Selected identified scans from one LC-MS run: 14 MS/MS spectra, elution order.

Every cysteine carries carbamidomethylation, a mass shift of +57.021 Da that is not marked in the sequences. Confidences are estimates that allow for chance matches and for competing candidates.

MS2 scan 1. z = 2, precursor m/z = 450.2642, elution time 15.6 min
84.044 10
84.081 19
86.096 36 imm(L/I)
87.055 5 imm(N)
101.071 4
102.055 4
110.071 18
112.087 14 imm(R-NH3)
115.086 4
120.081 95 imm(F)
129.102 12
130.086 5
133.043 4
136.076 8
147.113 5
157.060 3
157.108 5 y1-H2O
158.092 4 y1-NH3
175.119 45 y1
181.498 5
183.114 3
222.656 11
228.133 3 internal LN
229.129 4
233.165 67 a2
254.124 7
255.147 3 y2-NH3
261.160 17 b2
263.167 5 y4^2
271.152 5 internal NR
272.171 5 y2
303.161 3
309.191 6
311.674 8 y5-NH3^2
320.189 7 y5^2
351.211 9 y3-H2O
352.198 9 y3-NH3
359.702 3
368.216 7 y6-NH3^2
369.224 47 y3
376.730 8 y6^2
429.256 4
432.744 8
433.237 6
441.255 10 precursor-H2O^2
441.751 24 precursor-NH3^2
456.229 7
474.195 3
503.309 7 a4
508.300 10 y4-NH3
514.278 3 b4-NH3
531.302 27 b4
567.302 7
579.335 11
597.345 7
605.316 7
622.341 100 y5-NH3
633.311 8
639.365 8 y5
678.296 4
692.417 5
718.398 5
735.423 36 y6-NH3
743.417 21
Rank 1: FLNRPPR [99%]
PTMs: none
Monoisotopic mass: 898.5137 Da
Matched intensity: 73%
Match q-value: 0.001

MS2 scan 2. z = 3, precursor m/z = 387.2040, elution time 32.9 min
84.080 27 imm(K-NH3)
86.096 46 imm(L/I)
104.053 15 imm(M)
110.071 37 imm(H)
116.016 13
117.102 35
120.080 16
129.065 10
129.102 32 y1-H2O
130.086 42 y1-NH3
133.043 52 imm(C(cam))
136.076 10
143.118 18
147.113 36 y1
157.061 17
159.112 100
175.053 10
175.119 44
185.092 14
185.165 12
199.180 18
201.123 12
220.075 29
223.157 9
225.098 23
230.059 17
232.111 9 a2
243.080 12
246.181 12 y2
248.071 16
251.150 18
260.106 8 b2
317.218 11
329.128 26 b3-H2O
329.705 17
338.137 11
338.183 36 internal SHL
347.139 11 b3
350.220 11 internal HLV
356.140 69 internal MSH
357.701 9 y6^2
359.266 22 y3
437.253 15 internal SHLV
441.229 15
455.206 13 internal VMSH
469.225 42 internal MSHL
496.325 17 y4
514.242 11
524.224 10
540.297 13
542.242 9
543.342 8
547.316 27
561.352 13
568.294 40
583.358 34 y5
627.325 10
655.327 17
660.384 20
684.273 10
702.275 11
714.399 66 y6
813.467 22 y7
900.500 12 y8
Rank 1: VCSVMSHLVK [99%]
PTMs: only the fixed ones
Monoisotopic mass: 1158.5889 Da
Matched intensity: 51%
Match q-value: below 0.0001

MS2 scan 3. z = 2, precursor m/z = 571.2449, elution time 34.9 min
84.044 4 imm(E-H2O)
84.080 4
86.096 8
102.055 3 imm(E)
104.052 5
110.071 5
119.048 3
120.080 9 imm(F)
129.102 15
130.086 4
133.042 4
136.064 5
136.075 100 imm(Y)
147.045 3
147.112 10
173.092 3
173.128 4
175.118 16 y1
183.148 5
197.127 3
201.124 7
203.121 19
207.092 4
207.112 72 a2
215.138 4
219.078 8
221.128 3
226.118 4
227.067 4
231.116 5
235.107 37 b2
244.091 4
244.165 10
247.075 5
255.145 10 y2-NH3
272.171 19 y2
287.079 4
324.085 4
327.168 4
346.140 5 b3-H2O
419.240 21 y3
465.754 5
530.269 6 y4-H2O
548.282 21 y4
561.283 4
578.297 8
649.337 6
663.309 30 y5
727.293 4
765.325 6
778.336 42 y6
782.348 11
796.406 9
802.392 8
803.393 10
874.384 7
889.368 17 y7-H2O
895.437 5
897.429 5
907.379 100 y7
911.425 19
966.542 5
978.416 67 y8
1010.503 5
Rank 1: YAEDDEFPR [99%]
PTMs: none
Monoisotopic mass: 1140.4724 Da
Matched intensity: 67%
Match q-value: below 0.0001

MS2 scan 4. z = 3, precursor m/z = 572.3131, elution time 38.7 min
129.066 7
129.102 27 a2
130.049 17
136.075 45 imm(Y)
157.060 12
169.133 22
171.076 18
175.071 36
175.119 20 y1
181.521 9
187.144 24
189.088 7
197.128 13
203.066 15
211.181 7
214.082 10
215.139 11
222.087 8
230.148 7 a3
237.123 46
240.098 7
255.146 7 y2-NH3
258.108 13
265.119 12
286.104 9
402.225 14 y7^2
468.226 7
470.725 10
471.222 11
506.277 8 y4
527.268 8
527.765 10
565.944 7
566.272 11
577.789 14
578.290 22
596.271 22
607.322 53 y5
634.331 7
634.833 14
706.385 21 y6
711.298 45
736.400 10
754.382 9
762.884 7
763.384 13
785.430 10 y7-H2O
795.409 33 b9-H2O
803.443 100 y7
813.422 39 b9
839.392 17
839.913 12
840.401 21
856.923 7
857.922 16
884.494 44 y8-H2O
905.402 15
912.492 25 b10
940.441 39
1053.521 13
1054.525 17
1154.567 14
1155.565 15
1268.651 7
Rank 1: VGTRGPASSVPVTYAPR [90%]
PTMs: none
Monoisotopic mass: 1713.9162 Da
Matched intensity: 38%
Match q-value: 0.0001

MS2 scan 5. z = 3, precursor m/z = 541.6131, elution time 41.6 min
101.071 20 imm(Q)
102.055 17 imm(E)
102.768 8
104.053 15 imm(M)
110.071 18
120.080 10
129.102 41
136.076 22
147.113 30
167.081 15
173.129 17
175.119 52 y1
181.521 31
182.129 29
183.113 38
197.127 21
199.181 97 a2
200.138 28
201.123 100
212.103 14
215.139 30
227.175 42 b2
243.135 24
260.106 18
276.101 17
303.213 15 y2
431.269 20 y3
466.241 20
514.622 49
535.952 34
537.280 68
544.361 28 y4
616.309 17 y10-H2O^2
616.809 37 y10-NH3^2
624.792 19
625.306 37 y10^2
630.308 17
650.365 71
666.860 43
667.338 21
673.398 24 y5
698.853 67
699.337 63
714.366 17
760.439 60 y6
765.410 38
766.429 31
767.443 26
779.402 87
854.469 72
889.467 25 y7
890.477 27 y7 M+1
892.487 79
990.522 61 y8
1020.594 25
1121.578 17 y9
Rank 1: LLM[Oxidation]QMTESELQKR [85%] or LLMQM[Oxidation]TESELQKR [15%]
PTMs: oxidation on M3
Monoisotopic mass: 1621.8168 Da
Matched intensity: 31%
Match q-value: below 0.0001
Further peaks fit a co-eluting peptide: QVAGTM[Oxidation]KLELAQYR, 3+, precursor 541.96. Ions: 466.241 y3, 537.280 y4, 650.365 y5, 779.402 y6, 892.487 y7

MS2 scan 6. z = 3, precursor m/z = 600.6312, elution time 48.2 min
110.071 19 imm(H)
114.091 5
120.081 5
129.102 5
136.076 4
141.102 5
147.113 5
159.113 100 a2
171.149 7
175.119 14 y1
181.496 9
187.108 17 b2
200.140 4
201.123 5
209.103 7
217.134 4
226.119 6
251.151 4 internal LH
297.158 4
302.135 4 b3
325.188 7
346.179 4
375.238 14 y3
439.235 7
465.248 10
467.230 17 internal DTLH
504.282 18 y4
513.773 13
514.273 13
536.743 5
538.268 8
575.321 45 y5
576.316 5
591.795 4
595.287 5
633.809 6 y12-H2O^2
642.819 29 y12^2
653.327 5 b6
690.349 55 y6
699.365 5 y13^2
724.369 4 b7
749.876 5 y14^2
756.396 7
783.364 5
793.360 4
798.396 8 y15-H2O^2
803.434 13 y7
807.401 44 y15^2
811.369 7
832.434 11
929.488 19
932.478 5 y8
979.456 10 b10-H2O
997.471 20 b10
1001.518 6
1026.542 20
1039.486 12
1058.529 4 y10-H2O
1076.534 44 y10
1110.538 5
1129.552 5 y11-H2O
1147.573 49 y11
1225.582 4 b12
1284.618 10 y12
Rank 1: SVDTLHAGSELDAETVR [99%]
PTMs: none
Monoisotopic mass: 1798.8697 Da
Matched intensity: 70%
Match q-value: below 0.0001

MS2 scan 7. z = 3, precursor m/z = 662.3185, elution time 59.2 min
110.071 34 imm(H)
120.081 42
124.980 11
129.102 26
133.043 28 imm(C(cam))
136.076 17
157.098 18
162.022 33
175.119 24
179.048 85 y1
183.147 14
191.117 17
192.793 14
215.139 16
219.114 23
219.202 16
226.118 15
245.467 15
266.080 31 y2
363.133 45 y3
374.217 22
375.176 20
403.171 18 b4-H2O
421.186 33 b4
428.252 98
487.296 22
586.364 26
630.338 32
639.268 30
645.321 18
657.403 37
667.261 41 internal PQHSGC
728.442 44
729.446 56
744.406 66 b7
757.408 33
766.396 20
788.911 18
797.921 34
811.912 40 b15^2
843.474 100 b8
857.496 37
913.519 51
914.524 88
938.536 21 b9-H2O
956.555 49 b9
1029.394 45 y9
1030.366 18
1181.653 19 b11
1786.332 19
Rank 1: EGPHPLLVLPQHSGCPSC [90%]
PTMs: only the fixed ones
Monoisotopic mass: 1983.9295 Da
Matched intensity: 39%
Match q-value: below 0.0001
Further peaks fit a co-eluting peptide: FDM[Oxidation]GGAAAVLGAAR, 2+, precursor 661.83. Ions: 175.119 y1, 374.217 y4, 487.296 y5, 586.364 y6, 657.403 y7, 728.442 y8, 913.519 y11

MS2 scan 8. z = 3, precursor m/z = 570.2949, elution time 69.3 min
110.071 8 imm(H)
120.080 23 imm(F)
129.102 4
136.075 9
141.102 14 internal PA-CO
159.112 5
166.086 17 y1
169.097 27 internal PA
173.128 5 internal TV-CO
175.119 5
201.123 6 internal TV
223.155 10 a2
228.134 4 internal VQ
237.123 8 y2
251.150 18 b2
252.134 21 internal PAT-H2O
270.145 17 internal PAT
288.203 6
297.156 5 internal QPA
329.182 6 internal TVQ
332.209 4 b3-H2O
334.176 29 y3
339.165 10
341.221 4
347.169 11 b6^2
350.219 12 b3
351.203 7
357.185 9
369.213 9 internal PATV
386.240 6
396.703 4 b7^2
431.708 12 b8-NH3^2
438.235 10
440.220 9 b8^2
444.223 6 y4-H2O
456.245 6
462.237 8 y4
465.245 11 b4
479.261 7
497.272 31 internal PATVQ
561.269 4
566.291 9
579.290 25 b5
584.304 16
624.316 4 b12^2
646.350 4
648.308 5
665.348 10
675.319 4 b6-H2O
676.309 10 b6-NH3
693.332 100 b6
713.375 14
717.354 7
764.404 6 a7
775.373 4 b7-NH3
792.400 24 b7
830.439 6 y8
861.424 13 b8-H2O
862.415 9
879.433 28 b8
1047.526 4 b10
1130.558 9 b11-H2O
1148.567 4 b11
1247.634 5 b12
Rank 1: HLVDNNVSPATVQPAF [99%]
PTMs: none
Monoisotopic mass: 1707.8580 Da
Matched intensity: 78%
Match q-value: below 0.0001

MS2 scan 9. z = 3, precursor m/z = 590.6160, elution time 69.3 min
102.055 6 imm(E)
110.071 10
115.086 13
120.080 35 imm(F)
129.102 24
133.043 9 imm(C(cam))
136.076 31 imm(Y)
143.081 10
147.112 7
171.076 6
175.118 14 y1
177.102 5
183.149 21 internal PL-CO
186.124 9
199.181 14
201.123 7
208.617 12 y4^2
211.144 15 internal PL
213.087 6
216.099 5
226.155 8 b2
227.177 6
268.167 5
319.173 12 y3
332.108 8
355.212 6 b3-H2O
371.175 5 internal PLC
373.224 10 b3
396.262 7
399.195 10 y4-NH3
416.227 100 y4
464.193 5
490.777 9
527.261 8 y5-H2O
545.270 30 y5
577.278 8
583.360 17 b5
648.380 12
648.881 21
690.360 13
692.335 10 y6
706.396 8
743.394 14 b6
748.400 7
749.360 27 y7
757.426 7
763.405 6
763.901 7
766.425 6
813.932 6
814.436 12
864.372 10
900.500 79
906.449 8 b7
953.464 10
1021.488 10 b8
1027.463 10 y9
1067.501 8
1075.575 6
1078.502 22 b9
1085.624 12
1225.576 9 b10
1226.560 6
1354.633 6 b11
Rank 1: KPFPLCYDGFEPSGR [99%]
PTMs: only the fixed ones
Monoisotopic mass: 1768.8243 Da
Matched intensity: 53%
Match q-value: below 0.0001

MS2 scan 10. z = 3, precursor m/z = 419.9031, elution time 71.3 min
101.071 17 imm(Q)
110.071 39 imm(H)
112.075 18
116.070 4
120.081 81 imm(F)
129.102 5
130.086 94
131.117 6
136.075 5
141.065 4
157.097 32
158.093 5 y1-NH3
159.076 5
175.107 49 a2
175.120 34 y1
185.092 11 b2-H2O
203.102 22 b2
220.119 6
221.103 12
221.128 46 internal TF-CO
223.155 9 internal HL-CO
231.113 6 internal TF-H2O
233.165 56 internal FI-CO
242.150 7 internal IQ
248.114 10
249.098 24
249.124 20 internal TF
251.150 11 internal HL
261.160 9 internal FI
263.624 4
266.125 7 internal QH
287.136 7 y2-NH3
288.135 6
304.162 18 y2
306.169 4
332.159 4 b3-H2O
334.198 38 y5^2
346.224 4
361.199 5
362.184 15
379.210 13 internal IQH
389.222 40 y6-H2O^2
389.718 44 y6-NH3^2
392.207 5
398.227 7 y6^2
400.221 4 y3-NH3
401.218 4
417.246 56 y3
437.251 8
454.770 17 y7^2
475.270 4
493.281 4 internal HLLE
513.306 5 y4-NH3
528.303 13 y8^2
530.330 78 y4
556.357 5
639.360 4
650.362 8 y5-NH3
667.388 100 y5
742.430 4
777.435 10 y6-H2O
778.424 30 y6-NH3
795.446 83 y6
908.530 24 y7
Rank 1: TTFIQHLLER [99%]
PTMs: none
Monoisotopic mass: 1256.6877 Da
Matched intensity: 78%
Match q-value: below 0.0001

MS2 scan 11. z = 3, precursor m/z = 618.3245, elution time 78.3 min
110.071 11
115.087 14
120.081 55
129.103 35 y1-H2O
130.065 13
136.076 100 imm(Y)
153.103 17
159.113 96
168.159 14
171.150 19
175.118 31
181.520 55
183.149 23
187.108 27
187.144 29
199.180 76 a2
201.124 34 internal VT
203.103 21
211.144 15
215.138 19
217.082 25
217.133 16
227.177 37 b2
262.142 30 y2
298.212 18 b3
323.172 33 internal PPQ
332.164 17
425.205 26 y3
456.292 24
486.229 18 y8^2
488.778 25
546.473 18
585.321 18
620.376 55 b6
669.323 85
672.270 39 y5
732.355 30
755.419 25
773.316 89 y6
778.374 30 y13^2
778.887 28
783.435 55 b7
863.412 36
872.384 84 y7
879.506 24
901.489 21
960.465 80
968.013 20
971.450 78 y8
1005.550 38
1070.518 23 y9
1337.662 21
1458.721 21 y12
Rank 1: LIAPPQYVVVTSCYDK [99%]
PTMs: only the fixed ones
Monoisotopic mass: 1851.9441 Da
Matched intensity: 47%
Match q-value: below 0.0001

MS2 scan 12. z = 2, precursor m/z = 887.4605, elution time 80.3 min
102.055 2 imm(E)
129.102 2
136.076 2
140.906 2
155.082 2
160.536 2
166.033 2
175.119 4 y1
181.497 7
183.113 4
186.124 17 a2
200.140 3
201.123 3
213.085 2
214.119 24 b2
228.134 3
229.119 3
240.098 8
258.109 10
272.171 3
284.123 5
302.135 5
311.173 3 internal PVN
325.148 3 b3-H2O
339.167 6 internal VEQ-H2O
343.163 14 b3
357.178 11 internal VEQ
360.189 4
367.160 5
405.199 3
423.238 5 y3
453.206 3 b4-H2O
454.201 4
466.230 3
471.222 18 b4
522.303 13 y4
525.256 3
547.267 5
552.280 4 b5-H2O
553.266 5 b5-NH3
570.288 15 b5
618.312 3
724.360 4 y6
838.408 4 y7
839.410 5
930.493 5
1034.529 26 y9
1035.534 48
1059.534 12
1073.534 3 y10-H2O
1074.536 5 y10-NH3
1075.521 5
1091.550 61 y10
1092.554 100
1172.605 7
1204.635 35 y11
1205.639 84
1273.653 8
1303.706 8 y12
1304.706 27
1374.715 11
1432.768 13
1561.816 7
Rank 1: NVEQVLGPVNSDVFTR [99%]
PTMs: none
Monoisotopic mass: 1772.9057 Da
Matched intensity: 41%
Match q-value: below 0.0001
Further peaks fit a co-eluting peptide: ATEVTTLEAQLAAAEEK, 2+, precursor 887.96. Ions: 302.135 b3, 405.199 y3, 618.312 y6, 930.493 y9, 1059.534 y10, 1374.715 y13

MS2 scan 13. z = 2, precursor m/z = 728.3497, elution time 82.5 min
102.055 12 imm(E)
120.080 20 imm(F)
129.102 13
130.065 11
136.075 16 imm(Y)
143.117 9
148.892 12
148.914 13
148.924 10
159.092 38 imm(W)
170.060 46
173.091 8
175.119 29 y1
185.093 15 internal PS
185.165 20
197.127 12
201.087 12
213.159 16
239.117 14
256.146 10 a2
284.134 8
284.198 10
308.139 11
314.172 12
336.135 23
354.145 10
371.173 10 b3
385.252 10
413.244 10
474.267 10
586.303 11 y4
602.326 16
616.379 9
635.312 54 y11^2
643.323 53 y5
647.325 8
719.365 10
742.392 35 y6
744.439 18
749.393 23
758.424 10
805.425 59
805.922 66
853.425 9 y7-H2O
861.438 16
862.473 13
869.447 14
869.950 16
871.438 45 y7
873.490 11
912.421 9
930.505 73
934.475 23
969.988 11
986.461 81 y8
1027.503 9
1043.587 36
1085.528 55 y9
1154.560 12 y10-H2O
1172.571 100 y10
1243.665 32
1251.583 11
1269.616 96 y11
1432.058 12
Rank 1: WPSVDEVGTFYR [99%]
PTMs: none
Monoisotopic mass: 1454.6830 Da
Matched intensity: 46%
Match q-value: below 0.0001

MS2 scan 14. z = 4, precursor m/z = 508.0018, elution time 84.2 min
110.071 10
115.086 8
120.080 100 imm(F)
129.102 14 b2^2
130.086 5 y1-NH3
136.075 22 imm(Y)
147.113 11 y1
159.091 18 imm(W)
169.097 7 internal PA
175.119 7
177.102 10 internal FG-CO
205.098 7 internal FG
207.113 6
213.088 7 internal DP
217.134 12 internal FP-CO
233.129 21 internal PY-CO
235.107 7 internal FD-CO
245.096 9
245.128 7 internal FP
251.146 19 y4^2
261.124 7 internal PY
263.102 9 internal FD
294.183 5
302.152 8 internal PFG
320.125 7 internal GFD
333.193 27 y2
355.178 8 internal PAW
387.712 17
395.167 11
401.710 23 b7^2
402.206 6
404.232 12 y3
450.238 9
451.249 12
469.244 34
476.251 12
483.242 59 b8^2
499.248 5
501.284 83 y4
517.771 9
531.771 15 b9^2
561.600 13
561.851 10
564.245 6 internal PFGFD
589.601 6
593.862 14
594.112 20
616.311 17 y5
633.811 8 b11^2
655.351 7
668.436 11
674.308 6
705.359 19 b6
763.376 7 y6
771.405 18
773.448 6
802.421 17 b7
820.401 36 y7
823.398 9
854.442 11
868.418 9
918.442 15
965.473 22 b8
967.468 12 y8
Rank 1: KKDGEFPYPFGFDPAWK [99%]
PTMs: none
Monoisotopic mass: 2027.9781 Da
Matched intensity: 68%
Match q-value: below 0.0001

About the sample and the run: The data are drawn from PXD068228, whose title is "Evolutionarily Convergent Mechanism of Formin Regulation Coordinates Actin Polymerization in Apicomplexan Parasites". Sample origin: Toxoplasma gondii ME49. Sample details: strain: ME49; extract: in-gel tryptic digest. Proteins were proteolysed with trypsin. Acquisition instrument: Orbitrap Eclipse.